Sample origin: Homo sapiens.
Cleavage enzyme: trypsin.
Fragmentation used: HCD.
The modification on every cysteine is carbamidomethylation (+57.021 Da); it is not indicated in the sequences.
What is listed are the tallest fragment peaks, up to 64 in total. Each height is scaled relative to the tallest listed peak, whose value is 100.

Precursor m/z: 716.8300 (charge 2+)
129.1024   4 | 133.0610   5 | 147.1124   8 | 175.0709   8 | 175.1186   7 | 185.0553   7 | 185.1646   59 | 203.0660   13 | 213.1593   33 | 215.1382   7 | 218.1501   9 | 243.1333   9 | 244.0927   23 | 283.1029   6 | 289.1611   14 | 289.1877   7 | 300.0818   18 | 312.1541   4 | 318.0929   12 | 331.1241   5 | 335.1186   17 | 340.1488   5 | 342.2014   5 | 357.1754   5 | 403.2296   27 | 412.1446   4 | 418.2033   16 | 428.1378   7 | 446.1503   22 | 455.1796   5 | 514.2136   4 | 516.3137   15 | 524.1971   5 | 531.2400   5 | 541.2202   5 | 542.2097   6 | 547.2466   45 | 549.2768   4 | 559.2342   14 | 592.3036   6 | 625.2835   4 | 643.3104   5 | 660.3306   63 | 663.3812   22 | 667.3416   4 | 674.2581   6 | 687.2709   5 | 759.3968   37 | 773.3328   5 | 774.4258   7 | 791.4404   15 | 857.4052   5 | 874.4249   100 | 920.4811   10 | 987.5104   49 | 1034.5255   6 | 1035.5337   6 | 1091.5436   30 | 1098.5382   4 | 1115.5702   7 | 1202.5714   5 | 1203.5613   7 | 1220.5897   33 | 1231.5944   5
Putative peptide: DSDQLDVIQ(deam)ENR
Probability correct: 0.99
Mods: deamidation on Q9 | Formula: C57H93N17O26 | Calculated monoisotopic mass: 1431.6478 Da | Mass error: -1.6 ppm | Bonds covered: 10 of 11 | Protein: E3 ubiquitin-protein ligase UBR4 (UBR4, Q5T4S7) | Neutral mass: 1431.645 Da
Fragment ions: 874.42 = y7, 660.33 = y5, 185.16 = int(VI-CO), 987.51 = y8, 547.25 = y4, 759.40 = y6, 213.16 = int(VI), 244.09 = int(DQ), 446.15 = b4, 300.08 = b3-H2O, 418.20 = y3, 289.16 = y2, 559.23 = b5, 203.07 = b2, 318.09 = b3, 243.13 = int(IQ(deam)), 175.07 = a2, 428.14 = b4-H2O, 215.14 = int(IQ(deam)-CO), 1115.57 = y9, 175.12 = y1, 185.06 = b2-H2O, 674.26 = b6, 542.21 = b5-NH3, 857.41 = y7-NH3, 357.18 = int(DQL), 541.22 = b5-H2O, 531.24 = a5, 342.20 = int(VIQ(deam)), 773.33 = b7, 331.12 = int(SDQ), 1098.54 = y9-NH3, 549.28 = y9-H2O++